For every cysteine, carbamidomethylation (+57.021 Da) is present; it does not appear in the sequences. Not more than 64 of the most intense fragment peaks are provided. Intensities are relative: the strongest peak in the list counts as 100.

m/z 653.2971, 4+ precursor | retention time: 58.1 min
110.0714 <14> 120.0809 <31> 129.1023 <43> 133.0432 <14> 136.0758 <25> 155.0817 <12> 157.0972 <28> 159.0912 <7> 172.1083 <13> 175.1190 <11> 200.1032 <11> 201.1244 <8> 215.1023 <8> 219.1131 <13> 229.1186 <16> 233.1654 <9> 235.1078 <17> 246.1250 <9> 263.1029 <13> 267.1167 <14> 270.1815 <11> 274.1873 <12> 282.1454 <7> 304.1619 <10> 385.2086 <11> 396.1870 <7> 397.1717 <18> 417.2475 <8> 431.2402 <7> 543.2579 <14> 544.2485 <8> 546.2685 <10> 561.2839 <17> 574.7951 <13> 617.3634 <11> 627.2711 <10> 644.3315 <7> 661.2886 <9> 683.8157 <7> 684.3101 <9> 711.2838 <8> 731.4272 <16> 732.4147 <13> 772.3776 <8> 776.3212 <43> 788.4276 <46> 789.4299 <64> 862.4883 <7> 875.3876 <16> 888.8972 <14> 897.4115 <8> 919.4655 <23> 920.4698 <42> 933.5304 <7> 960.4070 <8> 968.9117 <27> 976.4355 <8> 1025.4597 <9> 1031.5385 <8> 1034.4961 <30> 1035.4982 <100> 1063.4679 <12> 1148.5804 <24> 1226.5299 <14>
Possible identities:
1. QAVDFLCNEGHIYSTVDDDHFK: very strong
Molecular formula: C114H164N30O39S | Error: +3.8 ppm | Matched intensity: 37% | Source protein: Replication protein A 32 kDa subunit (Rpa2, Q62193) | Protein's organism: Mus musculus | Measured neutral mass: 2609.159 Da
Labelled peaks:
110.0714 <14>[H immonium] 120.0809 <31>[F immonium] 129.1023 <43>[y1-H2O] 133.0432 <14>[C(cam) immonium] 136.0758 <25>[Y immonium] 155.0817 <12>[?] 157.0972 <28>[?] 159.0912 <7>[?] 172.1083 <13>[a2] 175.1190 <11>[?] 200.1032 <11>[b2] 201.1244 <8>[?] 215.1023 <8>[?] 219.1131 <13>[?] 229.1186 <16>[?] 233.1654 <9>[?] 235.1078 <17>[?] 246.1250 <9>[?] 263.1029 <13>[?] 267.1167 <14>[?] 270.1815 <11>[?] 274.1873 <12>[?] 282.1454 <7>[b3-NH3] 304.1619 <10>[?] 385.2086 <11>[?] 396.1870 <7>[b4-H2O] 397.1717 <18>[b4-NH3] 417.2475 <8>[?] 431.2402 <7>[y3] 543.2579 <14>[b5-H2O] 544.2485 <8>[?] 546.2685 <10>[y4] 561.2839 <17>[?] 574.7951 <13>[?] 617.3634 <11>[?] 627.2711 <10>[b11-H2O 2+] 644.3315 <7>[?] 661.2886 <9>[y5] 683.8157 <7>[b12-H2O 2+] 684.3101 <9>[b12-NH3 2+] 711.2838 <8>[?] 731.4272 <16>[?] 732.4147 <13>[?] 772.3776 <8>[?] 776.3212 <43>[y6] 788.4276 <46>[?] 789.4299 <64>[?] 862.4883 <7>[?] 875.3876 <16>[y7] 888.8972 <14>[y15 2+] 897.4115 <8>[?] 919.4655 <23>[?] 920.4698 <42>[?] 933.5304 <7>[?] 960.4070 <8>[y16-NH3 2+] 968.9117 <27>[y16 2+] 976.4355 <8>[y8] 1025.4597 <9>[y17 2+] 1031.5385 <8>[?] 1034.4961 <30>[?] 1035.4982 <100>[?] 1063.4679 <12>[y9] 1148.5804 <24>[?] 1226.5299 <14>[y10]
Probably mixed in: GVIDMGNSLIER (2+), giving b2 157.0972, y1 175.1190, b3 270.1815, y2 304.1619, b4 385.2086, y3 417.2475, y5 617.3634, y7 788.4276, y8 919.4655, y9 1034.4961

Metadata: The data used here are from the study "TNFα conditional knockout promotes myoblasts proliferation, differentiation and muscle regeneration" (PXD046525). Sample organism: Mus musculus. Cleavage enzyme: trypsin. For these measurements the instrument was Orbitrap Exploris 480 and fragmentation was done by HCD.